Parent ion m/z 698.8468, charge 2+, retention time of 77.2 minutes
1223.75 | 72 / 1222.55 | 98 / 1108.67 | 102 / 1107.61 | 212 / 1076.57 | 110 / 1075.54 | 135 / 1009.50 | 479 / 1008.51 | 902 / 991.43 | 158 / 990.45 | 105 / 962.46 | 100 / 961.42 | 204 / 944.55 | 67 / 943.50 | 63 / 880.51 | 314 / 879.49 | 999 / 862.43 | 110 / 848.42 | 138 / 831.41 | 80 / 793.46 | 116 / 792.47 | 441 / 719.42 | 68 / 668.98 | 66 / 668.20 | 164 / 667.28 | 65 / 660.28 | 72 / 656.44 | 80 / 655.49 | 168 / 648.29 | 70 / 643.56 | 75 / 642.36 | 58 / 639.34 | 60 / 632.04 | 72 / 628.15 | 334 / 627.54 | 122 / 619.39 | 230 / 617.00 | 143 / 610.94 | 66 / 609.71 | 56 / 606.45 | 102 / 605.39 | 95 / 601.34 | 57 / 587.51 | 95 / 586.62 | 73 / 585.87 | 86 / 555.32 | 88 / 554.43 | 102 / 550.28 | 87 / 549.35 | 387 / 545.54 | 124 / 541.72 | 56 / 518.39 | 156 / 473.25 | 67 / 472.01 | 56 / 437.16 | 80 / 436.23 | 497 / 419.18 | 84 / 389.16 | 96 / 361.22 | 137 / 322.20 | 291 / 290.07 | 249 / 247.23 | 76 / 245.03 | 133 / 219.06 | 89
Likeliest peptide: AAFVESNELNFR
Posterior probability: 0.99
Chemical formula: C62H93N17O20 | Calculated mass: 1395.6783 Da | Mass error: +0.5 ppm | Intensity explained: 73% | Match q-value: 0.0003 | Neutral mass: 1395.679 Da | Stretches of unproven order: none
Matched peaks:
b3	290.07
y2	322.20
a4	361.22
b4	389.16
y3-NH3	419.18
y3	436.23
y3+i	437.16
b5	518.39
y4	549.35
y4+i	550.28
y9^2	554.43
b6	605.39
y10^2	628.15
b7	719.42
y6	792.47
y6+i	793.46
b8-NH3	831.41
b8	848.42
y7-NH3	862.43
y7	879.49
y7+i	880.51
b9-H2O	943.50
b9-NH3	944.55
b9	961.42
b9+i	962.46
y8-H2O	990.45
y8	1008.51
y8+i	1009.50
b10	1075.54
b10+i	1076.57
y9	1107.61
y9+i	1108.67
b11	1222.55
b11+i	1223.75

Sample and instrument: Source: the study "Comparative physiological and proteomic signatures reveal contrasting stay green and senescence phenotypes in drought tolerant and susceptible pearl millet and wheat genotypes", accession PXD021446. Species in the dataset: Triticum aestivum and [Pennisetum] glaucum subsp. monodii. Recorded for this sample: extract: total protein, SDS-PAGE pre-fractionated, in-gel tryptic digest. The peptides result from digestion with trypsin. How were the spectra acquired? On LTQ Orbitrap Elite, using CID. Fragment tolerance: 0.5 m/z.